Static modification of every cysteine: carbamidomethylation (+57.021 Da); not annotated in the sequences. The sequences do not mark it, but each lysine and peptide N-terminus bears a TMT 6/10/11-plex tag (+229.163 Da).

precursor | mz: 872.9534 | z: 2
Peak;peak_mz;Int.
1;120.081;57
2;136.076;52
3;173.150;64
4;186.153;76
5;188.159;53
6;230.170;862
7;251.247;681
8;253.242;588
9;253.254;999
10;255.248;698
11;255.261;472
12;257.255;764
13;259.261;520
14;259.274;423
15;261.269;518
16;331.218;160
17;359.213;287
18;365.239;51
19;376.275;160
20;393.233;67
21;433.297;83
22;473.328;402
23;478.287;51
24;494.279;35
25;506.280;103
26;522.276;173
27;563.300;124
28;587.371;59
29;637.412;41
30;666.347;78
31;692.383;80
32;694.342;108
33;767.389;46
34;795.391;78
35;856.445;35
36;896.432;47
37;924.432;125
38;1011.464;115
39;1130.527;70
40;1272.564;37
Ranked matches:
1) EFGMTESFNPK (99%)
Formula: C73[13C]8H123N15[15N]2O23S
Calculated monoisotopic mass: 1743.8908 Da
Backbone bonds with an ion: 10 of 10
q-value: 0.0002
Fragment ions: {"immonium F": 120.081, "cleaved tag": 230.170, "a1": 331.218, "b1": 359.213, "y1": 376.275, "y2": 473.328, "a2": 478.287, "b2": 506.280, "b3": 563.300, "y3": 587.371, "a4": 666.347, "b4": 694.342, "b5": 795.391, "a6": 896.432, "b6": 924.432, "b7": 1011.464, "b9": 1272.564}

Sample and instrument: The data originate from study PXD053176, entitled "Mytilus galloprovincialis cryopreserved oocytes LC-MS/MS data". Sampled organism(s): Mytilus galloprovincialis. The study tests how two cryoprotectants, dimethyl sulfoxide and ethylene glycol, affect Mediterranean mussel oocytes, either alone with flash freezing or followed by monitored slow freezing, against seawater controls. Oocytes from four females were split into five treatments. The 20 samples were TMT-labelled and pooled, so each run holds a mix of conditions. enzyme=trypsin. Instrument for these spectra: LTQ Orbitrap Elite.